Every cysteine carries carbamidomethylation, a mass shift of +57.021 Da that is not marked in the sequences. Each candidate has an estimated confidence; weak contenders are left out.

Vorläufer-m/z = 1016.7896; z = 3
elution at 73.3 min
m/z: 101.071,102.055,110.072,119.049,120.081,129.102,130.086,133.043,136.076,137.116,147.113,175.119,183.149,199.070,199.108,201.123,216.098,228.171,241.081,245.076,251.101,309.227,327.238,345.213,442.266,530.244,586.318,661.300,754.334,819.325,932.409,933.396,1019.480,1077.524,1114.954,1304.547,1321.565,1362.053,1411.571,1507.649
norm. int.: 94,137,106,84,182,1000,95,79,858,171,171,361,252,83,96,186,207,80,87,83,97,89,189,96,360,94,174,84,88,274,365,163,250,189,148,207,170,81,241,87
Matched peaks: y(1)-18 129.102, immonium Y 136.076, b(4) 442.266, b(3) 327.238, y(10) 1077.524, immonium F 120.081, y(6) 586.318, y(1) 147.113, y(20)^2 1114.954, immonium E 102.055, y(3) 345.213, y(1)-17 130.086, immonium Q 101.071, b(3)-18 309.227, y(14)^2 754.334, y(14) 1507.649, y(12)^2 661.300, b(2) 228.171
Possible peptides:
#1 KVVDYSQFQESDDADEDYGRDSGPPTK [90%]
Modified residues: none; Formula: C129H190N34O52; Intensity explained: 52%; Bonds covered: 10 of 26; Neutral mass: 3047.347 Da

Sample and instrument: The sample is from Homo sapiens. Recorded for this sample: material: breast tumour tissue (FFPE) spiked with super-SILAC mix. The proteins underwent trypsin digestion. The experiment used HCD for fragmentation.